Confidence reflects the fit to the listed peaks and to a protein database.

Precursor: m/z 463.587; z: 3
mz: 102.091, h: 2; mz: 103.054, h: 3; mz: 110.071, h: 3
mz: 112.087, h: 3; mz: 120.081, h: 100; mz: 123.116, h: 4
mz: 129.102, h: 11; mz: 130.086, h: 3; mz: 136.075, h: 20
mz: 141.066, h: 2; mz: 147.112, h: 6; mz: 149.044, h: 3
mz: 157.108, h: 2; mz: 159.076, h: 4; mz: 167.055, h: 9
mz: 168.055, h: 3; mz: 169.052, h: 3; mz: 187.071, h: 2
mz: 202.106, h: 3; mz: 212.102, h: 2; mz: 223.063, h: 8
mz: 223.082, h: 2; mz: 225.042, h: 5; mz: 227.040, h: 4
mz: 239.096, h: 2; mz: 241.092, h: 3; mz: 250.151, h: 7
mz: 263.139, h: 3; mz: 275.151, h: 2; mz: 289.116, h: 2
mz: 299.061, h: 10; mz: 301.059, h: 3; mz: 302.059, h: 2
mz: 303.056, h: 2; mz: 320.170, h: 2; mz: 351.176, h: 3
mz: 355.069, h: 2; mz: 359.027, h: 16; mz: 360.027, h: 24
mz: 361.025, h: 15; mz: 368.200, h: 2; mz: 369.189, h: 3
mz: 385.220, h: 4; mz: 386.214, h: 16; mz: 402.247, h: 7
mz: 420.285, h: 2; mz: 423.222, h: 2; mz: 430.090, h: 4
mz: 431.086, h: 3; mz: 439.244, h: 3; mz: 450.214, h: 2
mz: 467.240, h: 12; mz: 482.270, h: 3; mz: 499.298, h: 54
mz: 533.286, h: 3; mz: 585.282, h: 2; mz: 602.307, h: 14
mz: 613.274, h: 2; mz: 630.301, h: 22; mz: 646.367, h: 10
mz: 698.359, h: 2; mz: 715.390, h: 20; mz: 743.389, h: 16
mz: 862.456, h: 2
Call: RYFYLFPNRL
Certainty: 0.99
Formula: C69H97N17O14
Theoretical neutral mass: 1387.7401 Da
Matched intensity: 59%
Measured neutral mass: 1387.739 Da
Explained peaks:
ion	m/z
imm. R-NH3	112.087
imm. F	120.081
imm. Y	136.075
internal PN	212.102
y4^2	250.151
b2	320.170
y3-NH3	385.220
y3	402.247
a3	439.244
b3-NH3	450.214
b3	467.240
y4-NH3	482.270
y4	499.298
a4	602.307
b4-NH3	613.274
b4	630.301
y5	646.367
a5	715.390
b5	743.389

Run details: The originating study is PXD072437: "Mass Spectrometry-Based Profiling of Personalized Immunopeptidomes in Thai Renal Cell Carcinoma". Derived from Homo sapiens. Experimental condition: material: kidney tumour tissue; clinical group: renal cell carcinoma; extract: HLA class I immunopeptides (W6/32 immunoprecipitation); fraction: 8. No digest: the peptides were measured without adding a protease. Instrument | Q Exactive HF.